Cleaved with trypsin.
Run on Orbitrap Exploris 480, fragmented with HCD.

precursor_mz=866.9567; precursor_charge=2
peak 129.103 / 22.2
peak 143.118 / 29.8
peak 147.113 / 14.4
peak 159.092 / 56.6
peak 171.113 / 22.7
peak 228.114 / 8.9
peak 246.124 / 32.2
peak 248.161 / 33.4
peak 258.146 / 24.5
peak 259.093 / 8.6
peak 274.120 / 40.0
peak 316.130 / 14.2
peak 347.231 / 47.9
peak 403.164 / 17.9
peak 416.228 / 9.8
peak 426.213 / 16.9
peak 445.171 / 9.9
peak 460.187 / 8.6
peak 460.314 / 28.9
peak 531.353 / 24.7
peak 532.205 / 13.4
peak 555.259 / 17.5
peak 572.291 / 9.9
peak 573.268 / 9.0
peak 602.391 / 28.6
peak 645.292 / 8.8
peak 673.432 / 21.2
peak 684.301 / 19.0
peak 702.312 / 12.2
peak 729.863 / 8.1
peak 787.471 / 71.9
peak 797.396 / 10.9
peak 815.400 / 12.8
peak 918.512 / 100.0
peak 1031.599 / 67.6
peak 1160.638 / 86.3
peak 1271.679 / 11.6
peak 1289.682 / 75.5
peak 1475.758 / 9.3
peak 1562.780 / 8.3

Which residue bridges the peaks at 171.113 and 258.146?
Observed 87.033, residue mass 87.032, matched to serine (S).

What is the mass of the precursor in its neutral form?
In daltons, 1731.899, from (m/z − 1.00728) × 2.

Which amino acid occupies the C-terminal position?
K = lysine.

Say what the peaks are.
147.113: y1 | 248.161: y2 | 347.231: y3 | 460.314: y4 | 531.353: y5 | 602.391: y6 | 673.432: y7 | 787.471: y8 | 918.512: y9 | 1031.599: y10 | 1160.638: y11 | 1289.682: y12 | 1475.758: y13 | 171.113: b2 | 258.146: b3 | 573.268: b5 | 702.312: b6 | 815.400: b7 | 129.103: y1-18 | 1271.679: y12-18 | 426.213: b4-18 | 555.259: b5-18 | 684.301: b6-18 | 143.118: a2 | 246.124: int(SW-28) | 259.093: int(EE) | 274.120: int(SW) | 316.130: int(WE) | 403.164: int(SWE) | 445.171: int(WEE) | 532.205: int(SWEE) | 159.092: imm W

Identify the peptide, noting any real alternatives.
#1 GISWEELMNAAAIVTK, 99%

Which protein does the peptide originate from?
CBS domain-containing protein (ehaS, Q6LX86, Methanococcus maripaludis), residues 140 to 155.